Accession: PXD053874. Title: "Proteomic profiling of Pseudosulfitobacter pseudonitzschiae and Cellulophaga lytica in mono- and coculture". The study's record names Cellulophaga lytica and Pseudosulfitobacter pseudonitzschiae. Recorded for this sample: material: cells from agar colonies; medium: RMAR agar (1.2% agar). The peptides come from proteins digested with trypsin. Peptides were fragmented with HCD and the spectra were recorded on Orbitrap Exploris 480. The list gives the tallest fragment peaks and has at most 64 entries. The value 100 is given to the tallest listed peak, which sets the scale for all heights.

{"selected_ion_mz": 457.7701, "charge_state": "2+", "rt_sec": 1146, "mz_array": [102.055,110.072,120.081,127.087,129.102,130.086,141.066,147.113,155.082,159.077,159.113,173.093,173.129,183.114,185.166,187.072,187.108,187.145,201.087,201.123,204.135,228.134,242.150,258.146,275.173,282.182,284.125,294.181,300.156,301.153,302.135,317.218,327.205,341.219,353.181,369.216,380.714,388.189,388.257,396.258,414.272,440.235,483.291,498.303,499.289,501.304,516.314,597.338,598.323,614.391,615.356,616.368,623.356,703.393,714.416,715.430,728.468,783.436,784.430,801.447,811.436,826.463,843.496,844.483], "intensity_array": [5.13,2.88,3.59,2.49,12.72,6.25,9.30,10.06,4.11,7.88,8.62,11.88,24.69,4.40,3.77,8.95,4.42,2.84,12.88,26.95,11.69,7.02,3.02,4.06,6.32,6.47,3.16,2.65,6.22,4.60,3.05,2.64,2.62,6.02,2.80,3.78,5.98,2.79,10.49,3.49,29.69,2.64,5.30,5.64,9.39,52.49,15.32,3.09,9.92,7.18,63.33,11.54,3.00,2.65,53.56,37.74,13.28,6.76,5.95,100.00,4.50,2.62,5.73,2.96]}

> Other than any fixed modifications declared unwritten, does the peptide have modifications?
Modifications to report: none.

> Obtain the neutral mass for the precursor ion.
Taking the proton mass 1.00728 off the m/z and then multiplying by 2 gives 913.526 Da.

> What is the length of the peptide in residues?
The peptide is 9 residues long.

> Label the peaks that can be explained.
m/z 147.11: y1
m/z 204.14: y2
m/z 317.22: y3
m/z 414.27: y4
m/z 501.30: y5
m/z 714.42: y7
m/z 801.45: y8
m/z 201.12: b2
m/z 598.32: b6
m/z 129.10: y1-H2O
m/z 130.09: y1-NH3
m/z 187.11: y2-NH3
m/z 396.26: y4-H2O
m/z 483.29: y5-H2O
m/z 242.15: y5-H2O++
m/z 597.34: y6-H2O
m/z 783.44: y8-H2O
m/z 183.11: b2-H2O
m/z 282.18: b3-H2O
m/z 173.13: a2
m/z 301.15: int. SVN

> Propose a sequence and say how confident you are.
ISVNSPIGK 99%